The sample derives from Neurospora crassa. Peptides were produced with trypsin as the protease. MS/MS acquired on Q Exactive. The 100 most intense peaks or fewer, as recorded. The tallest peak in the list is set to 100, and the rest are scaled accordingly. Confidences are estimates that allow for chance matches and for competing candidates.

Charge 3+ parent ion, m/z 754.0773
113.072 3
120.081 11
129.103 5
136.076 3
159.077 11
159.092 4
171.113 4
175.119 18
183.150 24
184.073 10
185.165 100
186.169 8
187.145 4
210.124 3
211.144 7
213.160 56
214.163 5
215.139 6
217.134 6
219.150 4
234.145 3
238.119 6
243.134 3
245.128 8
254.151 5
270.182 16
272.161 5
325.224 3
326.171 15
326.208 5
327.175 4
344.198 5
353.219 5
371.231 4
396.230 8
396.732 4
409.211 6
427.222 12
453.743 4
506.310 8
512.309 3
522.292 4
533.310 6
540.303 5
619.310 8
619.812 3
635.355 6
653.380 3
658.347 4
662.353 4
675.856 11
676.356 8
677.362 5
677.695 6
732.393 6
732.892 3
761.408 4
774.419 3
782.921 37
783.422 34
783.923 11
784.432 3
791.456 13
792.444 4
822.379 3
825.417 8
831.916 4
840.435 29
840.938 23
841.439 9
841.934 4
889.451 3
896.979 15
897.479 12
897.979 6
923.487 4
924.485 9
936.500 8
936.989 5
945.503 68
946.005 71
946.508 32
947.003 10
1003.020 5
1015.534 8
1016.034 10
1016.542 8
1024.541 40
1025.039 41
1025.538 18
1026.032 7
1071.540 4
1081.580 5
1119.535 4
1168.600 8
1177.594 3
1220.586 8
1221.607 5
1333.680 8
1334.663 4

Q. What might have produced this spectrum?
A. VLGTPIDTIITTEDRELFAR - very strong, 99%

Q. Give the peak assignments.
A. y1+ at 175.119; y4+ at 506.310; y5+ at 635.355; y6+ at 791.456; y6++ at 396.230; y7++ at 453.743; y10++ at 619.310; y11++ at 675.856; y12++ at 732.393; y13++ at 782.921; y14++ at 840.435; y15++ at 896.979; y16++ at 945.503; y18++ at 1024.541; b2+ at 213.160; b3+ at 270.182; b4+ at 371.231; y6-NH3+ at 774.419; y7-NH3+ at 889.451; y9-NH3+ at 1119.535; y10-NH3+ at 1220.586; y11-NH3+ at 1333.680; y14-NH3++ at 831.916; y16-H2O++ at 936.500; y16-NH3++ at 936.989; y18-H2O++ at 1015.534; b4-H2O+ at 353.219; a2+ at 185.165; internal GT at 159.077; internal LG at 171.113; internal PI-CO at 183.150; internal TI-CO at 187.145; internal PI at 211.144; internal TI at 215.139; internal EL at 243.134; internal LGT-H2O at 254.151; internal LGT at 272.161; internal PID at 326.171; internal TPID at 427.222; internal PIDTI at 540.303; immonium F at 120.081; a2+ 13C at 186.169; b2+ 13C at 214.163; internal PID 13C at 327.175; y6++ 13C at 396.732; y10++ 13C at 619.812; y11++ 13C at 676.356; y12++ 13C at 732.892; y13++ 13C at 783.422; y13++ 13C2 at 783.923; y14++ 13C at 840.938; y14++ 13C2 at 841.439; y14++ 13C3 at 841.934; y15++ 13C at 897.479; y15++ 13C2 at 897.979; y16++ 13C at 946.005; y16++ 13C2 at 946.508; y16++ 13C3 at 947.003; y18-H2O++ 13C at 1016.034; y18-H2O++ 13C2 at 1016.542; y18++ 13C at 1025.039; y18++ 13C2 at 1025.538; y18++ 13C3 at 1026.032

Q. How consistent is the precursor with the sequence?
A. Computed m/z 754.0776, giving -0.4 ppm error.

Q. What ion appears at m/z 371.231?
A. It is b4+ at m/z 371.231: the first 4 residues (VLGT), charge 1+.

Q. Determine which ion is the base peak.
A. The ion a2+ gives the peak at m/z 185.165; it corresponds to the first 2 residues (VL), charge 1+, minus CO.

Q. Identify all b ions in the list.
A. b2, b3 and b4.